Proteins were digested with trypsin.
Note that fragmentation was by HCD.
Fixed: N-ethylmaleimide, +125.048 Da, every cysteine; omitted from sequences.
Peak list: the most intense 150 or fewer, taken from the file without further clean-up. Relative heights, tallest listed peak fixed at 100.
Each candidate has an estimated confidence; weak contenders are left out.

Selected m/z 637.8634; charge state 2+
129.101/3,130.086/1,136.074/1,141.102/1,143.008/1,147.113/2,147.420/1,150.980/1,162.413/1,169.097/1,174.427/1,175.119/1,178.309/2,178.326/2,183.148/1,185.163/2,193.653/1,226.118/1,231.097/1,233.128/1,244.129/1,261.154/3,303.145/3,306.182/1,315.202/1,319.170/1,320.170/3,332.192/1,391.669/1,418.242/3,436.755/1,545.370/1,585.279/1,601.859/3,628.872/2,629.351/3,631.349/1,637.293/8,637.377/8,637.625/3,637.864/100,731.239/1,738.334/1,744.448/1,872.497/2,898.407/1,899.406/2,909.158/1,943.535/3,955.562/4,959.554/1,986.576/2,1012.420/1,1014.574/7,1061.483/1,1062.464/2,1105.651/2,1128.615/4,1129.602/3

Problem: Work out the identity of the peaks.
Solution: y1 147.113, y2 261.154, y3 332.192, y9 955.562, b2 320.170, b5 631.349, b6 744.448, b7 872.497, b7 2+ 436.755, b8 943.535, b9 1014.574, b10 1128.615, y1-H2O 129.101, y1-NH3 130.086, y2-NH3 244.129, b2-NH3 303.145, a9 986.576, precursor-H2O 2+ 628.872, precursor-NH3 2+ 629.351, precursor 2+ 637.864, Y immonium 136.074

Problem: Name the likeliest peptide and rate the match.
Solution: YRPLTLQAANK
ID confidence: 0.99

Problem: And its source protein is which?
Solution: RHTO0S06e11804g1_1 (RHTO0S_06e11804g, A0A061AXH4, Rhodotorula toruloides), residues 542 to 552; number of other genes with the same peptide: 2.

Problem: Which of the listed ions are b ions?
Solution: b2, b5, b6, b7, b8, b9 and b10.

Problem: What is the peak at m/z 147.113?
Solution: At m/z 147.113 the ion is y1, which denotes the last residue (K), charge 1+.

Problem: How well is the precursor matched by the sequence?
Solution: The m/z calculates to 637.8644, so the error is -1.6 ppm.